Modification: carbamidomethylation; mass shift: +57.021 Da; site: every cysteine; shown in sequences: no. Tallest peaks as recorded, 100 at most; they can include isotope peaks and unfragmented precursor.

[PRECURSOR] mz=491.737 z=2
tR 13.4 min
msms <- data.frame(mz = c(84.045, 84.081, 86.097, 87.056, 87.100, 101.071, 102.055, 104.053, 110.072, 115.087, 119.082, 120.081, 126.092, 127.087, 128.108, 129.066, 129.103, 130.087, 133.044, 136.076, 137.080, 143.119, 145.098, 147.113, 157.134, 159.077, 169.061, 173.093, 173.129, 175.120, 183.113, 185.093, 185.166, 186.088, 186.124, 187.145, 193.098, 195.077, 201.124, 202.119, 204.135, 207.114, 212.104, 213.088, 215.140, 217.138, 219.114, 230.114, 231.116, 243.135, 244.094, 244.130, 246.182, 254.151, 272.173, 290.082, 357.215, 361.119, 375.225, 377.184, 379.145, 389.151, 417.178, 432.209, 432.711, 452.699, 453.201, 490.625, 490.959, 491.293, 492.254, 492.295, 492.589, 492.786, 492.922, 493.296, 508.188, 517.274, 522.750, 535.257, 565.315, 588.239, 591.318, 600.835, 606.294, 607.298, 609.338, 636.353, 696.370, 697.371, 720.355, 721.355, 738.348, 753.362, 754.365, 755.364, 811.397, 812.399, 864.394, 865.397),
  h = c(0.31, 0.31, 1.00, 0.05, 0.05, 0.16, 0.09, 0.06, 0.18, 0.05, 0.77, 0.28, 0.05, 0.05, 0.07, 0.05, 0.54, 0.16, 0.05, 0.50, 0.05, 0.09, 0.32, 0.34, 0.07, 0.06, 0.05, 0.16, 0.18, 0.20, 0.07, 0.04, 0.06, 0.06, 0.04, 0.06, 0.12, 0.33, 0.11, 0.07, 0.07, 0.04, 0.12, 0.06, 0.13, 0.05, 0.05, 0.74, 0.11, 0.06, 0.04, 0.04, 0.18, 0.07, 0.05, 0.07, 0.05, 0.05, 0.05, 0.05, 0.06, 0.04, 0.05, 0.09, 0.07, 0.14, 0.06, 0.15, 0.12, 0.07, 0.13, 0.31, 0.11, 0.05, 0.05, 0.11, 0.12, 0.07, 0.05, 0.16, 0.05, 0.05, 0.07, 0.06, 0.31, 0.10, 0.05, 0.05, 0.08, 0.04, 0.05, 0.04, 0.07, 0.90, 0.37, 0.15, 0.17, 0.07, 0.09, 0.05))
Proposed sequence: TQFACEVK
ID confidence: high, 99%
Formula: C42H67N11O14S | Calculated monoisotopic mass: 981.4590 Da | Matched intensity: 44% | Observed mass: 981.459 Da
Annotated peaks: 84.045 = immonium E-H2O, 84.081 = immonium K-NH3, 101.071 = immonium Q, 102.055 = immonium E, 120.081 = immonium F, 129.103 = y1-H2O, 130.087 = y1-NH3, 133.044 = immonium C(cam), 147.113 = y1, 202.119 = a2, 212.104 = b2-H2O, 213.088 = b2-NH3, 230.114 = b2, 231.116 = b2 isotope, 246.182 = y2, 357.215 = y3-H2O, 361.119 = int. ACE, 375.225 = y3, 377.184 = b3, 379.145 = int. FAC, 389.151 = int. CEV, 432.209 = y7-H2O++, 432.711 = y7-H2O++ isotope, 508.188 = int. FACE, 535.257 = y4, 606.294 = y5, 607.298 = y5 isotope, 753.362 = y6, 754.365 = y6 isotope, 755.364 = y6 2nd isotope, 864.394 = y7-NH3, 865.397 = y7-NH3 isotope

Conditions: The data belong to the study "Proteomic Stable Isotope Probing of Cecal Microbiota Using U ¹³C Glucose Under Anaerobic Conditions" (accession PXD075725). Experimental condition: organism: mouse cecal microbiota; treatment: 100% U-13C glucose labelling; medium: deoxygenated M9 medium with 0.3 g/L sodium thioglycolate; setting: anaerobic incubation. Proteins were cut into peptides with trypsin. Instrument: Orbitrap Fusion Lumos; fragmentation: HCD.